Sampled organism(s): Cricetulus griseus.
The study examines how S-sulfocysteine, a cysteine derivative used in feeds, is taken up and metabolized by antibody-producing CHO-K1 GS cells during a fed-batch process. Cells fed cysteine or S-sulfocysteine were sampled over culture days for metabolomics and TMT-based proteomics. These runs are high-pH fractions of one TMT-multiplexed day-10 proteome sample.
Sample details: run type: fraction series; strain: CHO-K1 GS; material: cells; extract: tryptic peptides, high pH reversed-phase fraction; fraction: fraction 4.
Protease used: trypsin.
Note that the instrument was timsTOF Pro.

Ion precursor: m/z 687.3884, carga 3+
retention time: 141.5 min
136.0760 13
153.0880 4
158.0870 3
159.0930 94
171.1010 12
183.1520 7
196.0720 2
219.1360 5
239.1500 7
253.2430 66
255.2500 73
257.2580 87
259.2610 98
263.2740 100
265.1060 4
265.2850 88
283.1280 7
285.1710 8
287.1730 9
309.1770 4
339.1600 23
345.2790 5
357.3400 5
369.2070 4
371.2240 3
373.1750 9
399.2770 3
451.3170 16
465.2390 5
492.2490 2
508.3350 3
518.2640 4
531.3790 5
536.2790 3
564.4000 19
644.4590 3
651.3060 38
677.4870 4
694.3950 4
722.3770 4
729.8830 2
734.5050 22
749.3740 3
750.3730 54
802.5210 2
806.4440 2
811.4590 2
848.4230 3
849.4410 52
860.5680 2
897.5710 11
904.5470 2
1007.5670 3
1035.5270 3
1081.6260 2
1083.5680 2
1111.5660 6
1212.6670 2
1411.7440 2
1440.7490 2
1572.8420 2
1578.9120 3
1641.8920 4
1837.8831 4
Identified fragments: 451.3170 y1; 564.4000 y2; 677.4870 y3; 734.5050 y4; 897.5710 y5; 465.2390 b1; 536.2790 b2; 651.3060 b3; 750.3730 b4; 849.4410 b5; 1035.5270 b6; 518.2640 b2-H2O; 722.3770 a4; 136.0760 immonium Y; 159.0930 immonium W
Assignment: [+304.2071]-C[+57.0215]ADVVWQYGLLK[+304.2071]
Confidence in the match: 99%
Molecular formula: C83[13C]14H152N18[15N]4O24S
Mass error: +0.6 ppm
Backbone bonds with an ion: 11 of 11
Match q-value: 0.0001
Measured neutral mass: 2059.143 Da
Order not shown by the fragments: none